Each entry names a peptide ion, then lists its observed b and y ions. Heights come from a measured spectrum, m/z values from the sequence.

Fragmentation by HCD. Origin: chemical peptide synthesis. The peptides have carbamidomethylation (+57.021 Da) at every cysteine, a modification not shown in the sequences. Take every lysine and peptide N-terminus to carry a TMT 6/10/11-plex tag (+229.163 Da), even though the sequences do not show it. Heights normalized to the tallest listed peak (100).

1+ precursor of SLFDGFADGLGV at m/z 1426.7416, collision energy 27
317.20/5% [b1]  430.29/10% [b2]  577.35/15% [b3]  692.38/100% [b4]  749.40/11% [b5]  896.47/30% [b6]  967.51/23% [b7]  997.46/2% [y10]  1082.54/85% [b8]  1110.55/1% [y11]
1139.56/18% [b9]  1252.64/44% [b10]  1309.66/14% [b11]

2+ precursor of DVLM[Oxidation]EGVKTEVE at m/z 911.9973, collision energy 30
148.06/2% [y1]  247.13/4% [y2]  345.20/100% [b1]  444.27/79% [b2]  477.22/1% [y4]  557.35/70% [b3]  673.89/34% [b8(2+)]  704.39/11% [b4]  724.42/19% [b9(2+)]  788.94/86% [b10(2+)]
833.43/19% [b5]  834.48/32% [y5]  838.47/70% [b11(2+)]  890.45/10% [b6]  933.55/7% [y6]  989.52/9% [b7]  990.57/34% [y7]  1119.61/16% [y8]  1266.64/7% [y9]  1379.73/7% [y10]
1478.80/4% [y11]

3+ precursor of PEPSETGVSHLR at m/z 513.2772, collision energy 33
175.12/15% [y1]  213.13/8% [y3(2+)]  256.65/24% [y4(2+)]  288.20/13% [y2]  306.18/12% [y5(2+)]  334.70/22% [y6(2+)]  385.22/37% [y7(2+)]  425.26/22% [y3]  449.74/3% [y8(2+)]  456.27/96% [b2]
493.26/2% [y9(2+)]  512.29/100% [y4]  541.78/5% [y10(2+)]  553.32/7% [b3]  611.36/21% [y5]  625.81/1% [b10(2+)]  640.35/38% [b4]  668.38/66% [y6]  682.36/2% [b11(2+)]  769.39/73% [b5]
870.44/6% [b6]  898.47/7% [y8]  927.46/27% [b7]  985.51/5% [y9]  1026.53/2% [b8]  1082.56/1% [y10]  1113.56/1% [b9]

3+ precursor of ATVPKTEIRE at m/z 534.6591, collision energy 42
301.21/32% [b1]  304.16/5% [y2]  402.26/55% [b2]  417.25/68% [y3]  478.32/39% [b5(2+)]  501.32/53% [b3]  528.84/17% [b6(2+)]  551.33/34% [y7(2+)]  593.37/100% [b7(2+)]  600.86/10% [y8(2+)]
647.34/12% [y5]  649.91/24% [b8(2+)]  651.38/17% [y9(2+)]  1101.65/22% [y7]

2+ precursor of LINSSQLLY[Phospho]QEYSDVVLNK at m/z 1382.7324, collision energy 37
343.25/100% [b1]  376.28/80% [y1]  456.34/66% [b2]  490.32/83% [y2]  570.38/58% [b3]  603.40/98% [y3]  657.41/36% [b4]  702.47/44% [y4]  744.45/36% [b5]  801.54/54% [y5]
872.50/66% [b6]  916.57/17% [y6]  985.59/75% [b7]  1003.60/27% [y7]  1098.67/60% [b8]  1166.66/23% [y8]  1295.70/13% [y9]  1341.70/17% [b9]  1423.76/15% [y10]  1469.76/8% [b10]